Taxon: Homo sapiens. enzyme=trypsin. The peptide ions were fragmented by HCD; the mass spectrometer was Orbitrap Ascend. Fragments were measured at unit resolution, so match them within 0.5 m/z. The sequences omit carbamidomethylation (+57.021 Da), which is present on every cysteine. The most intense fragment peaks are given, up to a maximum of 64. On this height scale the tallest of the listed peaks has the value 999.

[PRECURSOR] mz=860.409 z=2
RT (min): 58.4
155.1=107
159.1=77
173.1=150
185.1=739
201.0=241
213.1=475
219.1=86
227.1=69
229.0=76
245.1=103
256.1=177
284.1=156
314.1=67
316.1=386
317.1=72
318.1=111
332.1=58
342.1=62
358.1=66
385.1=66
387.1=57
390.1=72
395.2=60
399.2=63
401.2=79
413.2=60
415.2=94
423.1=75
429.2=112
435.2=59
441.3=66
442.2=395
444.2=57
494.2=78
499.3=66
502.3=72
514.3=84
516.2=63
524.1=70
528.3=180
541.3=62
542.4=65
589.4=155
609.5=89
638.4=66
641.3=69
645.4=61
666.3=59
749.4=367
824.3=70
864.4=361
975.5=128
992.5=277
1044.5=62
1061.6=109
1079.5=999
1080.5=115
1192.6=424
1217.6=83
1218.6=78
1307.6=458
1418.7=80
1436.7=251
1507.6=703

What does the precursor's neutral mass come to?
Using (m/z − 1.00728) × 2, the mass is 1718.803 Da.

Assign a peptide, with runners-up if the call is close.
LVAEDLSQDCFWTK[Label:13C(6)15N(2)]
Estimated probability: 99%

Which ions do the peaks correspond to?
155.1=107 y1+
159.1=77 immonium W
173.1=150 n/a
185.1=739 a2+
201.0=241 n/a
213.1=475 b2+
219.1=86 n/a
227.1=69 n/a
229.0=76 n/a
245.1=103 n/a
256.1=177 y2+ or a3+
284.1=156 b3+
314.1=67 n/a
316.1=386 n/a
317.1=72 n/a
318.1=111 n/a
332.1=58 n/a
342.1=62 n/a
358.1=66 n/a
385.1=66 n/a
387.1=57 n/a
390.1=72 n/a
395.2=60 b4-H2O+
399.2=63 n/a
401.2=79 n/a
413.2=60 b4+
415.2=94 n/a
423.1=75 n/a
429.2=112 n/a
435.2=59 n/a
441.3=66 n/a
442.2=395 y3+
444.2=57 n/a
494.2=78 n/a
499.3=66 n/a
502.3=72 n/a
514.3=84 n/a
516.2=63 n/a
524.1=70 n/a
528.3=180 b5+
541.3=62 n/a
542.4=65 n/a
589.4=155 y4+
609.5=89 n/a
638.4=66 n/a
641.3=69 b6+
645.4=61 y10-H2O++
666.3=59 n/a
749.4=367 y5+
824.3=70 n/a
864.4=361 y6+
975.5=128 y7-NH3+
992.5=277 y7+
1044.5=62 n/a
1061.6=109 n/a
1079.5=999 y8+
1080.5=115 y8+ M+1
1192.6=424 y9+
1217.6=83 n/a
1218.6=78 n/a
1307.6=458 y10+
1418.7=80 y11-H2O+
1436.7=251 y11+
1507.6=703 y12+

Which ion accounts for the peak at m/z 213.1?
The ion b2+ accounts for m/z 213.1: the first 2 residues (LV), charge 1+.

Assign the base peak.
Peak m/z 1079.5 -> y8+: the last 8 residues (SQDCFWTK), charge 1+.

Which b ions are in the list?
b2, b3, b4, b5 and b6.